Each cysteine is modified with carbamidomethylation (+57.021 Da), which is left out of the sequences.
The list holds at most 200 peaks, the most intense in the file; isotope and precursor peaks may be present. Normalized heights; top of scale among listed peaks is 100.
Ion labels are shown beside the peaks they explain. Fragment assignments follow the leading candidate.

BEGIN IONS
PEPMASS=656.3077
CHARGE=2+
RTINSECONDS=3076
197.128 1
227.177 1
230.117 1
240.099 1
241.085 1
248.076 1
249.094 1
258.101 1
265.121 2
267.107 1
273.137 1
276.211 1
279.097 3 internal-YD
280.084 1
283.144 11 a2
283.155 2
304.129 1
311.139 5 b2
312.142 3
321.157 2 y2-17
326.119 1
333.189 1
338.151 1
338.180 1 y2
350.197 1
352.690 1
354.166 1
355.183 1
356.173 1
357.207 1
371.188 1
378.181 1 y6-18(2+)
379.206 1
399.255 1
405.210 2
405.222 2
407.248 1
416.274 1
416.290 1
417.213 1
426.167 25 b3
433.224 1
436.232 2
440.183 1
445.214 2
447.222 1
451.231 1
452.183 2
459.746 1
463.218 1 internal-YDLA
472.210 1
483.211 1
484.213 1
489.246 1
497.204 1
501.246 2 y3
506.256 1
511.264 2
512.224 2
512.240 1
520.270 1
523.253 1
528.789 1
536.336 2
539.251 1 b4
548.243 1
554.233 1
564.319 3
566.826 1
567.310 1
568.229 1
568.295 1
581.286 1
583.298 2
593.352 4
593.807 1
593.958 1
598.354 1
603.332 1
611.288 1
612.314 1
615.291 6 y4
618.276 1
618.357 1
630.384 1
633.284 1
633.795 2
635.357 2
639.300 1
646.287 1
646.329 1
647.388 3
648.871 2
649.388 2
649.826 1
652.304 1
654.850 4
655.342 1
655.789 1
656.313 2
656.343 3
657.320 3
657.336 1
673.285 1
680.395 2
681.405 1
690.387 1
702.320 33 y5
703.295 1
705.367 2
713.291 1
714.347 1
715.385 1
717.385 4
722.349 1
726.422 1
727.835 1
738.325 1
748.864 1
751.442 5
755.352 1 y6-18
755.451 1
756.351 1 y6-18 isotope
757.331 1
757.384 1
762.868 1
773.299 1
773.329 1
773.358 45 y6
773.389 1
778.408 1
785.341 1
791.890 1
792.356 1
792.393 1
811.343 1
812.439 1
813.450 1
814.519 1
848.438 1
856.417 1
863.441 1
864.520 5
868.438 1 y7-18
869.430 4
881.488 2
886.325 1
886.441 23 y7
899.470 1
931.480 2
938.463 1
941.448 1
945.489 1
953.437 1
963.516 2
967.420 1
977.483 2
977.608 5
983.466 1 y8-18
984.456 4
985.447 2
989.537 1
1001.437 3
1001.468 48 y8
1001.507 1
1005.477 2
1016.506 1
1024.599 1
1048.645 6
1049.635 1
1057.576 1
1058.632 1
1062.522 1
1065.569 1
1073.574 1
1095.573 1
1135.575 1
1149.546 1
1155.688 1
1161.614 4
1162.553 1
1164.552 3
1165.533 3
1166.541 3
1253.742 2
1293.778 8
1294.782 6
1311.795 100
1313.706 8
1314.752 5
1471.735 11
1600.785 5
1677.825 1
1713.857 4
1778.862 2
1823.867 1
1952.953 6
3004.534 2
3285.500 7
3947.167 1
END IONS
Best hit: FYDLASNYYR
Chance of being right: 99%
Modified residues: none
Formula: C62H82N14O18
Error: +5.9 ppm
Bond coverage: 7 of 9
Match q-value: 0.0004
Residues whose order the peaks leave open: F1-Y2, Y9-R10

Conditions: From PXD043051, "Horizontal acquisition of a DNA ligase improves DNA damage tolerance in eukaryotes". Taxon: Adineta vaga. The sample: material: whole animal soluble protein extract. The peptides come from proteins digested with trypsin. Tandem mass spectra were obtained on timsTOF Pro.